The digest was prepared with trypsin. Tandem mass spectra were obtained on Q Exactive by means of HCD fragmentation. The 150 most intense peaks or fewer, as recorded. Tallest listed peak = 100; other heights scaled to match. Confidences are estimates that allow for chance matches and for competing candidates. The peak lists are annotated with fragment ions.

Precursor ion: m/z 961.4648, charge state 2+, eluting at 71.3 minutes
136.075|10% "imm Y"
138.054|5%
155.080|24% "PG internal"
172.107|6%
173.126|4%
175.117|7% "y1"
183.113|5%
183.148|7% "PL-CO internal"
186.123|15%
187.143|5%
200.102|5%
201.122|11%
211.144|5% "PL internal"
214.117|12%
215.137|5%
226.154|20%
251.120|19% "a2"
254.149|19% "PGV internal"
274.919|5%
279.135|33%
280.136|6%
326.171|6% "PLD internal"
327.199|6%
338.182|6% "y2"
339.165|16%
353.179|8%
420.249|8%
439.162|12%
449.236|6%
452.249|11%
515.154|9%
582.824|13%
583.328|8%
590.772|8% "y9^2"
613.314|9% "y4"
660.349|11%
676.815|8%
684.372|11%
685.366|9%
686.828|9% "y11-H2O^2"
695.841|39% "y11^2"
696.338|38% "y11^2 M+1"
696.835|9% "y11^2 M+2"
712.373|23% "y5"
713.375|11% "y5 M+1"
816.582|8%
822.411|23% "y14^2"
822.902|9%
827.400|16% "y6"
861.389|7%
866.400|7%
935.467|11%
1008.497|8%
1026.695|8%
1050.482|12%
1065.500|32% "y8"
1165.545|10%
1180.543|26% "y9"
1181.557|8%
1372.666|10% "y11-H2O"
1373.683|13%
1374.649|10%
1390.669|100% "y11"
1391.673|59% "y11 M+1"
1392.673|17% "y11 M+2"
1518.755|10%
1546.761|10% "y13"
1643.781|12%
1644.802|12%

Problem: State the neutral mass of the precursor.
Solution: Neutral mass: 1920.915 Da; formula: (m/z − 1.00728) × 2.

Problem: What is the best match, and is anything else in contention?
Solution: MFPGVPLDTHDVFQYR
Conf.: 0.99

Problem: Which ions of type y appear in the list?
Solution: y1, y2, y4, y5, y6, y8, y9, y11, y13 and y14.

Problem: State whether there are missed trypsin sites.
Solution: No site was missed.